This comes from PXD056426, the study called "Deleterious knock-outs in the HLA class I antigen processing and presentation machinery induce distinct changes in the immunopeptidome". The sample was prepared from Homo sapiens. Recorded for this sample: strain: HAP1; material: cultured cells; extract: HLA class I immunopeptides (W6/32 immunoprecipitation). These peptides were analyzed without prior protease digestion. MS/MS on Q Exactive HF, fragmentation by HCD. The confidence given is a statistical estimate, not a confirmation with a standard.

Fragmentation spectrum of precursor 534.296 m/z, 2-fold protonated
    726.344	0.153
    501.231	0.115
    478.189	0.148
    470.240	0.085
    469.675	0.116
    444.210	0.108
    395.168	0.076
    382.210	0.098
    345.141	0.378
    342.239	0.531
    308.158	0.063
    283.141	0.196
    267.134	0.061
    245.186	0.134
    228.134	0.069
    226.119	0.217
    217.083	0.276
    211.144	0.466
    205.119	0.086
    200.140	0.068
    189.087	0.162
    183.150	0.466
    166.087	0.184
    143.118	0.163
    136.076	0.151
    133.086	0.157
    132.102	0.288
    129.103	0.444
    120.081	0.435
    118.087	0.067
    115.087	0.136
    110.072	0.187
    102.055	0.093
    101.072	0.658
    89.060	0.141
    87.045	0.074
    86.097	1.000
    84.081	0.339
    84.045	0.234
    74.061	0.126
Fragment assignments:
84.045  immonium E-H2O
86.097  immonium L/I
101.072  immonium Q
102.055  immonium E
132.102  y1
189.087  a2
217.083  b2
245.186  y2
283.141  int(GPQ)
342.239  y3
345.141  b3
382.210  int(QVGP)
444.210  b4
501.231  b5
726.344  b7
Peptide call: SEQVGPQPLL
Estimated probability: 90%
Mods: none; Formula: C47H78N12O16; Calculated mass: 1066.5659 Da; Share of listed intensity explained: 49%; Backbone bonds with an ion: 7 of 9; Protein match: Guanine nucleotide exchange protein SMCR8 (SMCR8, Q8TEV9)